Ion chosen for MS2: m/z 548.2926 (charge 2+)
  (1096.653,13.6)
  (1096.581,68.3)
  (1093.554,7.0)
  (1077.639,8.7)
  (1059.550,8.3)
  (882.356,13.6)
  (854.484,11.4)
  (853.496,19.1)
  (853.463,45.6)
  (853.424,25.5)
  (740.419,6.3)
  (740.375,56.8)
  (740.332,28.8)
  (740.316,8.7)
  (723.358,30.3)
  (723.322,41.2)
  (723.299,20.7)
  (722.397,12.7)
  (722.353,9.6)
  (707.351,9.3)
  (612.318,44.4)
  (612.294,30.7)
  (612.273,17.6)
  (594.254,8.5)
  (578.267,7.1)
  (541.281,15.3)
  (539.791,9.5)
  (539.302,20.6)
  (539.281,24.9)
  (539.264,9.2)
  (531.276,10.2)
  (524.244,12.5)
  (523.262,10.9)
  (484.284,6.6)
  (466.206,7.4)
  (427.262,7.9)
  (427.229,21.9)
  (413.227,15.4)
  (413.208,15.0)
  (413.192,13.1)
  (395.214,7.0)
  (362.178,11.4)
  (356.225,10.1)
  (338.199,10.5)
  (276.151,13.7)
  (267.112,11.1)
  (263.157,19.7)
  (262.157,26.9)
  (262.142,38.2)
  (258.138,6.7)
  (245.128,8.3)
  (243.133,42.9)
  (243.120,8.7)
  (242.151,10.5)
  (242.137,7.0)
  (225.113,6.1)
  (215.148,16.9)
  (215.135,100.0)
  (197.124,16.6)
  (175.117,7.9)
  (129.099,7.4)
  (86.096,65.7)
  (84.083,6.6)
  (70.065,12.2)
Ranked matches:
- EIIQAQHEK 99%
Modifications: none
Chemical formula: C47H78N14O16
Calculated monoisotopic mass: 1094.5720 Da
Precursor error: -1.3 ppm
Explained intensity: 53%
Bonds covered: 6 of 8
Protein: SSU ribosomal protein S1P (Lreu_0763, A5VJK3)
Precursor neutral mass: 1094.571 Da
Fragment ions:
84.08: imm(K-NH3)
86.10: imm(L/I)
215.14: a2+
242.15: internal IQ
243.13: b2+
258.14: y2-H2O+
262.14: y4-H2O++
267.11: internal HE
276.15: y2+
338.20: b3-H2O+
356.23: b3+
362.18: y6-NH3++
395.21: y3-H2O+
413.21: y3+
427.23: y7++
466.21: internal AQHE
484.28: b4+
523.26: y4-H2O+
524.24: y4-NH3+
539.28: p-H2O++
539.79: p-NH3++
541.28: y4+
612.32: y5+
722.35: y6-H2O+
723.36: y6-NH3+
740.38: y6+
853.46: y7+

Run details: Conditions of this sample: organism: Lactobacillus reuteri; strain: ATCC 23272; material: cell pellet; time: 60 h growth; medium: MRS broth, anaerobic. The protease used was trypsin. Instrument: TripleTOF 5600.